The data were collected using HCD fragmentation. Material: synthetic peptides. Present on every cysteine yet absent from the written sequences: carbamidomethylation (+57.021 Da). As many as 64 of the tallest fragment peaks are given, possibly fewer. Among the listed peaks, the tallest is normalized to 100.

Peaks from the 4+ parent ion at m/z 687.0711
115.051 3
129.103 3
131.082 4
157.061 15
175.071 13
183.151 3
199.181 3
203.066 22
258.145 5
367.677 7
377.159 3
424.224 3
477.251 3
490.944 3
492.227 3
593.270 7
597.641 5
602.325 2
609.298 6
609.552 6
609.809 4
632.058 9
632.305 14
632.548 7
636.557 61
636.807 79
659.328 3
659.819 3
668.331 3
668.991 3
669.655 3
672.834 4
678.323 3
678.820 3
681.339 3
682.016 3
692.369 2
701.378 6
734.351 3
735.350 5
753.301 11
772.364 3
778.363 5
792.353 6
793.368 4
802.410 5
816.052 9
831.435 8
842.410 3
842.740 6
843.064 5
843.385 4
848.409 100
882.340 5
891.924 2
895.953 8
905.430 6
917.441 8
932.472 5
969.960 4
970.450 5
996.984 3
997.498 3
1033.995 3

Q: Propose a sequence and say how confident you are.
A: SDPIEHQEILSRPTPYECTQCGK
Confidence: 99%

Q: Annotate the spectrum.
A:
129.103  y1-H2O
175.071  a2
203.066  b2
377.159  y6 2+
492.227  y4
593.270  y5
636.557  y21 4+
636.807  y21 4+ isotope
734.351  int PIEHQE
735.350  y18 3+
753.301  y6
778.363  y19 3+
792.353  y13 2+
802.410  b14 2+
816.052  y20 3+
842.410  b15-NH3 2+
848.409  y21 3+
882.340  y7
905.430  y15 2+
932.472  b16 2+
969.960  y16 2+
996.984  b17 2+
1033.995  y17 2+